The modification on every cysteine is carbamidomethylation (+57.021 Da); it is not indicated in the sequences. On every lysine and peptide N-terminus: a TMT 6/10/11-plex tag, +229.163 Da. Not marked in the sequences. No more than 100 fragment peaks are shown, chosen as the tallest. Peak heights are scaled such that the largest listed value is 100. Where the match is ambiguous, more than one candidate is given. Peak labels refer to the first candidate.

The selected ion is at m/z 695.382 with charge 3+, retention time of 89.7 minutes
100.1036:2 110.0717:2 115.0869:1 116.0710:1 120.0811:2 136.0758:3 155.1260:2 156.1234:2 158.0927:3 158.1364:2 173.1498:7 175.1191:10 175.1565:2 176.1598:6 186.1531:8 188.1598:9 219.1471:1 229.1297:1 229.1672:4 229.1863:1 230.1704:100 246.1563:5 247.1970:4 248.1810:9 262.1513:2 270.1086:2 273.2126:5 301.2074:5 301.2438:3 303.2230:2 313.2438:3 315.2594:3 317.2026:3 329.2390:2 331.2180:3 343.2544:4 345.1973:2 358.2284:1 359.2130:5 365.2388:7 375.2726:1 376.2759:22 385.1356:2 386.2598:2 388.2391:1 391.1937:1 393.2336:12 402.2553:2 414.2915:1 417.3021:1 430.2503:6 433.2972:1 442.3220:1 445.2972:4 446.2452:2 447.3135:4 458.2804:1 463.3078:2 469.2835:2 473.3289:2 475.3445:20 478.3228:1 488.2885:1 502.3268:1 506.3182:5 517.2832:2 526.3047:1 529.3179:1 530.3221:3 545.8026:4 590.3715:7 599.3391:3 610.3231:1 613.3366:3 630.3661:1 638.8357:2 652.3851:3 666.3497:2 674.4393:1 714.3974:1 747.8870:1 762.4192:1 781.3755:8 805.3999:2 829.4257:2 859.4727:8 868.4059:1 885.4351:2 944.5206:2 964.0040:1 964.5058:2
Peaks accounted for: 230.1704 tag ion, 376.2759 y1, 475.3445 y2, 393.2336 b1, 859.4727 y6, 781.3755 b4, 590.3715 y3, 365.2388 a1, 506.3182 b2, 652.3851 y8^2, 136.0758 imm(Y), 613.3366 b6^2, 385.1356 int PGDD, 666.3497 b3, 805.3999 b10^2, 270.1086 int PGD, 747.8870 b9^2, 762.4192 y5, 478.3228 a2, 868.4059 b5
Candidate: YLCDSKPGDDVK
Match confidence: confident, 99%
Lower-ranked matches: n/a
Elemental formula: C83[13C]12H153N18[15N]3O28S; Monoisotopic mass: 2083.1228 Da; Backbone bonds with an ion: 10 of 11; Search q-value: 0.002; Precursor neutral mass: 2083.124 Da; Cleavage: one end was not made by the enzyme; Residues the ladder does not order: G8-D9

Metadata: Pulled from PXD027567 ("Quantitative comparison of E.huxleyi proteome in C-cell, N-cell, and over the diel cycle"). Sample origin: Emiliania huxleyi. The proteins had been digested by trypsin. Which instrument and fragmentation? Q Exactive HF and HCD.